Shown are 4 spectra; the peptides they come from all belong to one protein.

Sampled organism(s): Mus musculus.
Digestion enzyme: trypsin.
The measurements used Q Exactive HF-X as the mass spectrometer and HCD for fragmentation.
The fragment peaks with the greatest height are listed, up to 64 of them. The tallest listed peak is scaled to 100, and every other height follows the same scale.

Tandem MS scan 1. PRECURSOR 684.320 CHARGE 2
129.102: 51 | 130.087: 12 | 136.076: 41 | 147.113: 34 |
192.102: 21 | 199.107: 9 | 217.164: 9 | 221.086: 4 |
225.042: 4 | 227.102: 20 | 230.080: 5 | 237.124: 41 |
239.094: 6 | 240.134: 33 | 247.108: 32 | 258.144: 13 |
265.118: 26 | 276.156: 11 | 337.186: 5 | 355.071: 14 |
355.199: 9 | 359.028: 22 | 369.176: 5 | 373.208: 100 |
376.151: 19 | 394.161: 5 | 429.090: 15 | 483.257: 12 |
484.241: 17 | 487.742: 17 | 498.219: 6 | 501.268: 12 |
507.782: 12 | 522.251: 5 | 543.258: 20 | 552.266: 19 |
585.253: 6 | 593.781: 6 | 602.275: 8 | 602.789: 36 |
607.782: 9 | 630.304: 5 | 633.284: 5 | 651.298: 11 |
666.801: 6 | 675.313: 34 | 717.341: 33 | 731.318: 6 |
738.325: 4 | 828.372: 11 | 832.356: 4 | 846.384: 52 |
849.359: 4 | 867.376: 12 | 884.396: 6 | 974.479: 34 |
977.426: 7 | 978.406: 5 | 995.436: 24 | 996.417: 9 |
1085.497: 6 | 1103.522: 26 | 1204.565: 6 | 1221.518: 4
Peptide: YTEKESEQPEK [almost certain]
Fragment assignments:
373.21,y3
846.38,y7
129.10,y1-18
237.12,a2
136.08,imm(Y)
602.79,y10^2+
974.48,y8
675.31,prec-18^2+
147.11,y1
717.34,y6
247.11,b2-18
1103.52,y9
265.12,b2
995.44,b8
543.26,y9-18^2+
227.10,int PE
376.15,b3-18
552.27,y9^2+
484.24,y4-17
487.74,y8^2+
258.14,y2-18
130.09,y1-17
483.26,y4-18
867.38,b7
501.27,y4
651.30,b5
828.37,y7-18
276.16,y2
355.20,y3-18
199.11,int PE-28
977.43,b8-18
1204.57,y10
498.22,b8^2+
593.78,y10-18^2+
630.30,y5
978.41,b8-17
633.28,b5-18
394.16,b3
522.25,b4
849.36,b7-18
738.33,b6
1221.52,b10

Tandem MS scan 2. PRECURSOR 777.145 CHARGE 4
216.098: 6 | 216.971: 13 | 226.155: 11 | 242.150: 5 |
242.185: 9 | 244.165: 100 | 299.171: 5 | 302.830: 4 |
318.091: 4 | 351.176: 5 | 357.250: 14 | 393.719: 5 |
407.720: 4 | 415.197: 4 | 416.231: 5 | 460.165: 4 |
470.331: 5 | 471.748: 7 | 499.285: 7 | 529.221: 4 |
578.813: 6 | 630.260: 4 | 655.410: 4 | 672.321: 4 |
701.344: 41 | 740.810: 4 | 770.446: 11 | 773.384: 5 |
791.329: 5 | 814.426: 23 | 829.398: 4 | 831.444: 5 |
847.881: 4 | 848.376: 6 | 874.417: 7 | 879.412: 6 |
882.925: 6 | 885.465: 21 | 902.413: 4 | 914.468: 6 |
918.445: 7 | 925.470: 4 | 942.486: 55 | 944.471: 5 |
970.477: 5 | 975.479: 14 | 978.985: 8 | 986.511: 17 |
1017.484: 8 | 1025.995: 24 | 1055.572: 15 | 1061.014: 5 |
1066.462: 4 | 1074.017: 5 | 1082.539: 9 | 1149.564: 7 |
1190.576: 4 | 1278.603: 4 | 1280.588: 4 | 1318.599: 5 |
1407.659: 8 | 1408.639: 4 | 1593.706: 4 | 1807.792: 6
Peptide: LKAADSDLQITNAQTKEEYTDDNALIPK [almost certain]
Fragment assignments:
244.17,y2
942.49,b9
701.34,b7
1026.00,y18^2+
814.43,b8
885.47,y8
986.51,y9
1055.57,b10
357.25,y3
975.48,y17^2+
226.16,y2-18
770.45,y7
1082.54,y19^2+
242.19,b2
1017.48,y18-17^2+
1407.66,y12
978.99,b18^2+
1149.56,y10
499.29,b5
918.45,y16^2+
874.42,y15-17^2+
471.75,b9^2+
914.47,b17^2+
882.93,y15^2+
879.41,b24^3+
216.10,int TN
578.81,b11^2+
299.17,int NAL
1318.60,b24^2+
1074.02,y19-17^2+
970.48,b18-17^2+
351.18,b7^2+
470.33,y4
242.15,int LQ
655.41,y6
1278.60,y11
925.47,b9-17
318.09,int DSD
407.72,b8^2+

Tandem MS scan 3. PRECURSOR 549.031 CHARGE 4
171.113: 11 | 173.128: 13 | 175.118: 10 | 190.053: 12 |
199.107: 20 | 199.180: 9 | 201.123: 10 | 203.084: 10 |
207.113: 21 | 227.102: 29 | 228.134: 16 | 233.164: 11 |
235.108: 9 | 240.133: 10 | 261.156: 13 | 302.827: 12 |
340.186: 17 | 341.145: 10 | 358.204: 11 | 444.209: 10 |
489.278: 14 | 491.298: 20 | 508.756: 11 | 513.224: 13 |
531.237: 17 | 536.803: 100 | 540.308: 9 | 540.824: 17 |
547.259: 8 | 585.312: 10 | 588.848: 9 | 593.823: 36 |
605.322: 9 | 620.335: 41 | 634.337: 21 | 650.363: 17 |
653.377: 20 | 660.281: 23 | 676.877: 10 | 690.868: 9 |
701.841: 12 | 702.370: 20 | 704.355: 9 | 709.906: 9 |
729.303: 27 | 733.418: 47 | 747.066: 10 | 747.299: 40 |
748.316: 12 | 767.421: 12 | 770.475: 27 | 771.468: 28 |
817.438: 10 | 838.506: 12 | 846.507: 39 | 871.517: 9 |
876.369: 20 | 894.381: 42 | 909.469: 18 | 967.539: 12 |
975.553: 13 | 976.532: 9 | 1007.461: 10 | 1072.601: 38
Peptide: KGEESESFLNPELLETSRK [almost certain]
Fragment assignments:
536.80,y9^2+
733.42,y6
894.38,b8
620.34,y5
846.51,y7
1072.60,y9
593.82,y10^2+
227.10,int PE
729.30,b7-18
660.28,b6
207.11,int SF-28
491.30,y4
876.37,b8-18
199.11,int PE-28
340.19,int PEL
650.36,y11^2+
531.24,b5
228.13,int LN
513.22,b5-18
975.55,y8
767.42,y13^2+
358.20,y9^3+
444.21,b4
585.31,y10-17^2+
341.15,int NPE
1007.46,b9
235.11,int SF

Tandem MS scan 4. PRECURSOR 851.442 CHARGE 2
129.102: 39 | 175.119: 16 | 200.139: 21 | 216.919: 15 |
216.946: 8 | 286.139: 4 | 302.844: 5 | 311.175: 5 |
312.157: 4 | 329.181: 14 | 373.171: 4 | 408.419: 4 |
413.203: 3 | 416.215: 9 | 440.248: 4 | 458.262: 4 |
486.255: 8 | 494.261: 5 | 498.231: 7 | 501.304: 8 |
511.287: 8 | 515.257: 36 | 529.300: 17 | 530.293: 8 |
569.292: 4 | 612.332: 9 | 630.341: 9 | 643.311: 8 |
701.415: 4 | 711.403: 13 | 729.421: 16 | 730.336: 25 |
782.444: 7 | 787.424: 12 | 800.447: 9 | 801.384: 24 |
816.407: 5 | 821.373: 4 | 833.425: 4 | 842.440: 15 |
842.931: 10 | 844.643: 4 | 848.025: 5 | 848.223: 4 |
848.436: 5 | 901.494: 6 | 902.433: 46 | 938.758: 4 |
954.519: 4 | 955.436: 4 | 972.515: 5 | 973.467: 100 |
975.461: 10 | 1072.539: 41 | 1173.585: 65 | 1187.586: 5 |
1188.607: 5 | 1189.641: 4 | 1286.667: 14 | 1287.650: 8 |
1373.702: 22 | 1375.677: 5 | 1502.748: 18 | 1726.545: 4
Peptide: AKESLTVATASQPGADR [almost certain]
Fragment assignments:
973.47,y10
1173.59,y12
902.43,y9
1072.54,y11
515.26,y5
801.38,y8
1373.70,y14
200.14,b2
1502.75,y15
529.30,b5
729.42,b7
175.12,y1
842.44,prec-18^2+
329.18,b3
1286.67,y13
711.40,b7-18
842.93,prec-17^2+
612.33,b6-18
630.34,b6
800.45,b8
416.22,b4
643.31,y6
530.29,b11^2+
501.30,a5
511.29,b5-18
498.23,y5-17
782.44,b8-18
901.49,b9
311.18,b3-18
701.42,a7
954.52,b10-18
312.16,b3-17
458.26,int KESL

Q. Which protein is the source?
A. E3 ubiquitin-protein ligase RBBP6 (Rbbp6, P97868).